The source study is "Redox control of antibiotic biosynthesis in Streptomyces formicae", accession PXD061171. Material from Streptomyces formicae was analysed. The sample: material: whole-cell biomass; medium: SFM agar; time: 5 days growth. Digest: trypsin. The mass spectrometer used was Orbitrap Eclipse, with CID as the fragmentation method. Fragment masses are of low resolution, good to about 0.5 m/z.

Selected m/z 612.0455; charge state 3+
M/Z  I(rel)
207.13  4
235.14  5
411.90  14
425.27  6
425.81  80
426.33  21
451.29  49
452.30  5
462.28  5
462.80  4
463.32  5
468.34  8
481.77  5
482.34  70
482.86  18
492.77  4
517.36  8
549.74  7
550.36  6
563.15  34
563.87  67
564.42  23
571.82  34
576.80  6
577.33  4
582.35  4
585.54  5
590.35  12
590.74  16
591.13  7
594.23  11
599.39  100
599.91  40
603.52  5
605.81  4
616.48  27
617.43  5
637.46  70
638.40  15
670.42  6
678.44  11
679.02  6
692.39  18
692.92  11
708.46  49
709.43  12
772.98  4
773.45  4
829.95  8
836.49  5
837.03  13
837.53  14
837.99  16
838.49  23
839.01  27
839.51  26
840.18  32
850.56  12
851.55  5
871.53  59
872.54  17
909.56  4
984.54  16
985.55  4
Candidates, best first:
- (tmtpro)-LVVPHLYAWK(tmtpro): 99%
Precursor mass error: -0.8 ppm; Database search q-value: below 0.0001; Precursor neutral mass: 1833.115 Da; Order not shown by the fragments: L1-V2, P4-H5
Assigned peaks: 599.39 b8++ | 425.81 b5++ | 637.46 y2 | 482.34 b6++ | 563.87 b7++ | 871.53 y4 | 451.29 y1 | 708.46 y3 | 616.48 b3 | 692.39 b9++ | 872.54 y4 isotope | 984.54 y5 | 638.40 y2 isotope | 709.43 y3 isotope | 590.35 b8-H2O++ | 850.56 b5 | 517.36 b2 | 452.30 y1 isotope | 851.55 b5 isotope | 617.43 b3 isotope | 492.77 y5++ | 985.55 y5 isotope